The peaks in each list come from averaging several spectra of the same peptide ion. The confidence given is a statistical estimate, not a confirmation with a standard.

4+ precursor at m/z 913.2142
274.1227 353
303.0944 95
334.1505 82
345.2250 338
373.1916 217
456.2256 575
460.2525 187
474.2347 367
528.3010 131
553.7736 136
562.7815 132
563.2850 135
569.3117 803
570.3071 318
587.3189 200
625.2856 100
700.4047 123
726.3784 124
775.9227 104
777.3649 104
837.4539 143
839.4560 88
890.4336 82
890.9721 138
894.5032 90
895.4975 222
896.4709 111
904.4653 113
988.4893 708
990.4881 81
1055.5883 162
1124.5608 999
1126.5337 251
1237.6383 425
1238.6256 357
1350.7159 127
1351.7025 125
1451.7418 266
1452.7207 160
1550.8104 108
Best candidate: IELPEGVEM(+15.99)VMPGDN(+0.98)IKMVVTLIHPIAMDDGLR
Confidence: uncertain
Runners-up: IELPEGVEMVM(+15.99)PGDN(+0.98)IKMVVTLIHPIAMDDGLR [uncertain]
Too few site-determining ions to place the modification firmly.
Peak identities for the first candidate: 1124.5608 = y10 | 1237.6383 = y11 | 1238.6256 = y11 13C | 345.2250 = y3 | 1451.7418 = y13 | 460.2525 = y4 | 890.9721 = y16++ | 553.7736 = y10-H2O++ | 563.2850 = y10++ 13C | 562.7815 = y10++ | 1350.7159 = y12 | 1351.7025 = y12 13C | 726.3784 = y13++ | 1550.8104 = y14 | 775.9227 = y14++ | 777.3649 = y7 | 890.4336 = y8

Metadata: The sample derives from Escherichia coli. Fragmentation = HCD.